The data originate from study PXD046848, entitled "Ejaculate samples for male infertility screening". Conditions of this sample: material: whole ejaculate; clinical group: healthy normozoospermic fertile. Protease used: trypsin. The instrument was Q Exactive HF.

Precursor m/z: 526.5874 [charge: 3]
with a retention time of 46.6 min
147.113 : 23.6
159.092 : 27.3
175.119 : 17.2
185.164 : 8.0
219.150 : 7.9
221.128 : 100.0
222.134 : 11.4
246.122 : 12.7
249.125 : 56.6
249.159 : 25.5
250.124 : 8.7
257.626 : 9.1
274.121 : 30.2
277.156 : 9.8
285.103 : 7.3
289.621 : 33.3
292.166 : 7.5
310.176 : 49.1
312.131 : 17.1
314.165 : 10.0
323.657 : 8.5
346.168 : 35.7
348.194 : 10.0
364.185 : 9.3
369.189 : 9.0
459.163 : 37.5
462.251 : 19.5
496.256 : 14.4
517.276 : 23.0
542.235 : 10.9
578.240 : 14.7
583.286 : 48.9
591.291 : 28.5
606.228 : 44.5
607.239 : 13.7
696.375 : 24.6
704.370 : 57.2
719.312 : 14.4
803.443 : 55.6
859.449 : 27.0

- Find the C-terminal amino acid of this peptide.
  It is lysine (K).

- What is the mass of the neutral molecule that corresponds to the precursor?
  It comes to 1576.740 Da, via (m/z − 1.00728) × 3.

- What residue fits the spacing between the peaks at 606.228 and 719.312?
  Here the gap is 113.084, a match for leucine or isoleucine (L/I) with its residue mass of 113.084.

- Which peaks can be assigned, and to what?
  * 147.11 = y1
* 159.09 = Imm-W
* 292.17 = y2-H2O
* 310.18 = y2
* 312.13 = b3
* 364.19 = int(YIS)
* 459.16 = b4
* 496.26 = y3
* 542.24 = b5-CH4SO
* 578.24 = a5
* 583.29 = y4
* 606.23 = b5
* 696.38 = y5
* 719.31 = b6
* 859.45 = y6

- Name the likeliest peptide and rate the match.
  * SSHM[+15.9949]FIYISWYK (prob. 0.99)

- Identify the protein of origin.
  Epididymal secretory protein E3-beta (EDDM3B, P56851), residues 64 to 75.

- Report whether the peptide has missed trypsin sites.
  It has none.

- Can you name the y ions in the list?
  y1, y2, y3, y4, y5 and y6.

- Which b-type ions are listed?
  b3, b4, b5 and b6.